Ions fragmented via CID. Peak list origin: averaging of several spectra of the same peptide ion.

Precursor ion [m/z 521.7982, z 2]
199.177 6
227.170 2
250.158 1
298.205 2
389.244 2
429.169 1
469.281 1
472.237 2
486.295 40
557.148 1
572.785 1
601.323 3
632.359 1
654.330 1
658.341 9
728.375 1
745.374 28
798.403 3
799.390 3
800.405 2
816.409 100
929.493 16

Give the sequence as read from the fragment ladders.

Precursor neutral mass is 1041.582 Da (m/z 521.7982, charge state 2+).

Reading from the C-terminal end, the y series starts at water plus a proton (19.018):
y ion 389.244: +370.226 = an unresolved gap
y ion 486.295: +97.051 = P
y ion 601.323: +115.028 = D
y ion 658.341: +57.018 = G
y ion 745.374: +87.033 = S
y ion 816.409: +71.035 = A
y ion 929.493: +113.084 = L/I
From the end of the y ladder to the whole peptide (MH+): 113.10 = L/I

For the b series, read from the N-terminus and start from a proton (1.007):
b2 227.170: +226.163 = a mass that would fit L/I + L/I
b3 298.205: +71.035 = A
b ion 654.330: +356.125 = an unresolved gap
Gap between the last b ion and the whole peptide (MH+, less water): 370.25 = an unresolved gap

Combined: LLASGDP<gap 370.226>. These steps give only the mass of each gap. L stands for leucine or isoleucine, which have the same mass.

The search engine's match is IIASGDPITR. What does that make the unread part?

370.226 = ITR (calculated 370.233)
The peptide's calculated mass is 1041.582 Da.

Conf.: secure
Marked peaks: {"816.409": "y8", "486.295": "y4", "745.374": "y7", "929.493": "y9", "658.341": "y6", "199.177": "a2", "798.403": "y8-H2O", "799.390": "y8-NH3", "601.323": "y5", "800.405": "y8-NH3 isotope", "389.244": "y3", "227.170": "b2", "298.205": "b3", "654.330": "b7"}